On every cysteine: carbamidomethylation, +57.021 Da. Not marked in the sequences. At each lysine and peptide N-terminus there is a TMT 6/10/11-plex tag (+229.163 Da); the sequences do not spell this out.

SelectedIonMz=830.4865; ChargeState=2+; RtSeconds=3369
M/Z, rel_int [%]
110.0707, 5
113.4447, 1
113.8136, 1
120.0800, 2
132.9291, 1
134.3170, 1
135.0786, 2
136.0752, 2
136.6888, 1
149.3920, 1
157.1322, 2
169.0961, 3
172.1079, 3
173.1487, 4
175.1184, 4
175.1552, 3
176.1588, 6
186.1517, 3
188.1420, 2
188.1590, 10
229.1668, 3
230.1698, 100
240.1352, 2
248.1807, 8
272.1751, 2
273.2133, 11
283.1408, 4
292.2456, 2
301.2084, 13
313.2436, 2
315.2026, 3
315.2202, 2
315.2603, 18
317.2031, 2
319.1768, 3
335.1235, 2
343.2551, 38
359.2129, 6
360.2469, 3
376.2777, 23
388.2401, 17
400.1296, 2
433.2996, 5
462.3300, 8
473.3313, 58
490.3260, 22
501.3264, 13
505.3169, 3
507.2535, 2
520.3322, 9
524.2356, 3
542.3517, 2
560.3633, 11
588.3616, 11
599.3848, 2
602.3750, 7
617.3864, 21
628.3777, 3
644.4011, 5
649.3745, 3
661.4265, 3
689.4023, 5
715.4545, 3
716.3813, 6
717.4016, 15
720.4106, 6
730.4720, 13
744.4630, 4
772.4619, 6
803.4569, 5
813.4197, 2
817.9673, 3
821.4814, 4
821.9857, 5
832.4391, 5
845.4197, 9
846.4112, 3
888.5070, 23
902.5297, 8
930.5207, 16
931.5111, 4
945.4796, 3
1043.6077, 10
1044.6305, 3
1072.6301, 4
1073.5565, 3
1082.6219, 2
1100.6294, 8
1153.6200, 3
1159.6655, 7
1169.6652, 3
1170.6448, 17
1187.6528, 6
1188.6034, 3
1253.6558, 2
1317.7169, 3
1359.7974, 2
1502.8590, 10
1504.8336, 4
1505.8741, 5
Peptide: ASLSENVLGSPK
Confidence in the match: almost certain, 99%
Chemical formula: C67[13C]8H128N16[15N]2O23; Monoisotopic mass: 1658.9609 Da; Backbone bonds with an ion: 10 of 11; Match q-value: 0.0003; Protein match: CMP-sialic acid transporter (Slc35a1, Q61420); Protein positions: 75-86; Taxon: Mus musculus; Precursor neutral mass: 1658.958 Da; Order not shown by the fragments: N6-V7
Peak assignments:
ion	m/z
whole tag	230.1698
a1	273.2133
b1	301.2084
a2	360.2469
y1	376.2777
b2	388.2401
y2	473.3313
b3	501.3264
y3-H2O	542.3517
y3	560.3633
b4	588.3616
y4-H2O	599.3848
y4	617.3864
b5	717.4016
y5	730.4720
parent-H2O++	821.4814
parent-NH3++	821.9857
b7	930.5207
b8	1043.6077
y8	1072.6301
b9-H2O	1082.6219
b9	1100.6294
y9	1159.6655
b10-NH3	1170.6448
b10	1187.6528

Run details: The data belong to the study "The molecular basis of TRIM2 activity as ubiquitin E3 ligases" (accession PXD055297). Species listed for the study: Homo sapiens and Mus musculus. The sample: method: TMT isobaric labelling, high pH reversed-phase fractionation, nanoLC-MS/MS DDA; fraction: fraction 3. Enzyme: trypsin. The method of fragmentation was HCD.